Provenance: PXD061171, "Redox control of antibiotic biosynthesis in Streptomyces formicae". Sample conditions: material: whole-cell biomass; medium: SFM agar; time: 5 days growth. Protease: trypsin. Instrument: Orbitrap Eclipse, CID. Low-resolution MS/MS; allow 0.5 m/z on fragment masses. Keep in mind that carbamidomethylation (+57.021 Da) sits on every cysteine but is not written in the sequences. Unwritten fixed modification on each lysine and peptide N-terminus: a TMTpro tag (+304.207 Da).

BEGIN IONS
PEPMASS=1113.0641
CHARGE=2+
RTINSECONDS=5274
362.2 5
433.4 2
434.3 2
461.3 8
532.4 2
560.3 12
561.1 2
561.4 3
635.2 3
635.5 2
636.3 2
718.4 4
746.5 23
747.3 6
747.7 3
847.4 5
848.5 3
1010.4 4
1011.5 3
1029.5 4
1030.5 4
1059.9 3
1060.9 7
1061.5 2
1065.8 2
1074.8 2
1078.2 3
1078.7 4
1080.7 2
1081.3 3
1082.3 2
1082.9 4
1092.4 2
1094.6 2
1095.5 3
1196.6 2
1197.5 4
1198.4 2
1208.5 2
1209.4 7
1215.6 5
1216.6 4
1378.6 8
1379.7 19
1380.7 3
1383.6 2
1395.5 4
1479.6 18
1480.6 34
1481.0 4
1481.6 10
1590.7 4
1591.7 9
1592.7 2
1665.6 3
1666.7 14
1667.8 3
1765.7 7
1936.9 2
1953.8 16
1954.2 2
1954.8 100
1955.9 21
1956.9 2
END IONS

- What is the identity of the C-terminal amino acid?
  Arginine (R).

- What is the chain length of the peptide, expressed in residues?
  Residues: 17.

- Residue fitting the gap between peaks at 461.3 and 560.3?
  The gap amounts to 99.0; the matching residue is valine (V) at residue mass 99.1.

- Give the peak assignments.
  y5 635.2, y7 847.4, y8 1010.4, y10 1196.6, y13 1479.6, y14 1665.6, b1 362.2, b2 461.3, b3 560.3, b4 746.5, b7 1029.5, b9 1215.6, b10 1378.6, b12 1590.7, b15 1953.8, b9-H2O 1197.5, b15-NH3 1936.9, a2 433.4, a4 718.4, b4 13C 747.3, y7 13C 848.5, b9-H2O 13C 1198.4, b9 13C 1216.6

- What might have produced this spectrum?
  * GVVWPGESVYPDFTDPR 0.99

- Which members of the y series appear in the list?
  y5, y7, y8, y10, y13 and y14.

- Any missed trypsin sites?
  No missed sites.

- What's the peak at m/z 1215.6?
  It is b9 at m/z 1215.6: the first 9 residues (GVVWPGESV), charge 1+.

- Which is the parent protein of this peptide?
  Alpha-glucosidase (KY5_1123, A0A291Q332), residues 403 to 419.